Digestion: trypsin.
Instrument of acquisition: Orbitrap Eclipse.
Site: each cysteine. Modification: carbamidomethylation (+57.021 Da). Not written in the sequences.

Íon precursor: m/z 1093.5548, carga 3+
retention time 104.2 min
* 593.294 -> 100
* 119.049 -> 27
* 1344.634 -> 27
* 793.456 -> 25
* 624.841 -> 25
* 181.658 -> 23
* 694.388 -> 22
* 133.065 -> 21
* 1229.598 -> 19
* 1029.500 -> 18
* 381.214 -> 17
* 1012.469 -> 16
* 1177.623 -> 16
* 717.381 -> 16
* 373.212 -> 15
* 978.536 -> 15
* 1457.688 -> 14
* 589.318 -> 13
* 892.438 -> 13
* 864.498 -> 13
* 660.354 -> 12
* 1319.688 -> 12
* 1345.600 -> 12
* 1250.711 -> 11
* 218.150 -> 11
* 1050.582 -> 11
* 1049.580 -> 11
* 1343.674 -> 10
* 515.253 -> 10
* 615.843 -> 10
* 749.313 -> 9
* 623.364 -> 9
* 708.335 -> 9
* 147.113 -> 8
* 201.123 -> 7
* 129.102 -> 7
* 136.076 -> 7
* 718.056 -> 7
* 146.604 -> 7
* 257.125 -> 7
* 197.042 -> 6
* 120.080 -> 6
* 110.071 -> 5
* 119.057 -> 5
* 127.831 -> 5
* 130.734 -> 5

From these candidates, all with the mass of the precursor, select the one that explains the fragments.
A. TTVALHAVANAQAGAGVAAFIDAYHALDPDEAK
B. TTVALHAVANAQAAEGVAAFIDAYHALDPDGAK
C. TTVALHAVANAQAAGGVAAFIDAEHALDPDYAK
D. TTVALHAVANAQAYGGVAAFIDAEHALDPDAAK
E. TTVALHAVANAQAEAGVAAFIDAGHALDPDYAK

Final answer: C, TTVALHAVANAQAAGGVAAFIDAEHALDPDYAK. Matched b and y ions per candidate: 14 for A, 13 for B, 22 for C, 11 for D and 17 for E.

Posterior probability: 99%
Labelled peaks:
110.071 → immonium H
120.080 → immonium F
129.102 → y1-H2O
136.076 → immonium Y
147.113 → y1
201.123 → y2-NH3
218.150 → y2
257.125 → ANA internal
373.212 → b4
381.214 → y3
515.253 → y9++
589.318 → b12++
593.294 → y5
615.843 → b13-H2O++
624.841 → b13++
660.354 → b14++
694.388 → b7
717.381 → b16++
793.456 → b8
864.498 → b9
892.438 → y8
978.536 → b10
1012.469 → y9-NH3
1029.500 → y9
1049.580 → b11
1050.582 → b11 13C
1177.623 → b12
1229.598 → y11
1319.688 → b14
1343.674 → b28++
1457.688 → y13